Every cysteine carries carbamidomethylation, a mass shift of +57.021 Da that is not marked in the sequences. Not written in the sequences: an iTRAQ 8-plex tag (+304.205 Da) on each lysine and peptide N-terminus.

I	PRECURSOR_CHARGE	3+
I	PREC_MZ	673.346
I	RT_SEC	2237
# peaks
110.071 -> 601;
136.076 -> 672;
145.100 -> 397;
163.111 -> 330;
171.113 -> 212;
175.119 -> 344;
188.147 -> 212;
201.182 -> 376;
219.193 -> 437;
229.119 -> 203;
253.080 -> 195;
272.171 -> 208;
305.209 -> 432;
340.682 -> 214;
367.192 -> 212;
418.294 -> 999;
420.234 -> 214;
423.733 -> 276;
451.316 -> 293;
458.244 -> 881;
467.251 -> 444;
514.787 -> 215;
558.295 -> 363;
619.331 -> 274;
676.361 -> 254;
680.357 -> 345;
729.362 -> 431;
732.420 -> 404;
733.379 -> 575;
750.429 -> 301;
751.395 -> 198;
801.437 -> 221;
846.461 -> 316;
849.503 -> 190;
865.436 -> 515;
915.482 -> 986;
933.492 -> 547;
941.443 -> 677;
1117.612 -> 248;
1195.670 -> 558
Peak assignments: 175.119 y1 +R; 558.295 y5; 729.362 y7 +GN; 941.443 y9 +PD; 418.294 b1 +I; 750.429 b5; 849.503 b6 +V; 732.420 b5-H2O
ID: ISASSVLDPDGNPQSAR (prob. 90%)
Intensity explained: 24%
Cleavages seen: 7 of 16
Protein: Putative hemocytin (C7M84_019118, A0A3R7P7D5)
Residues: 380-396
Precursor neutral mass: 2017.016 Da

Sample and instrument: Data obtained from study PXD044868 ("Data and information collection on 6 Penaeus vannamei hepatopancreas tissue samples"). The sample comes from Penaeus vannamei. Protein cleavage by trypsin. Instrument | Q Exactive HF.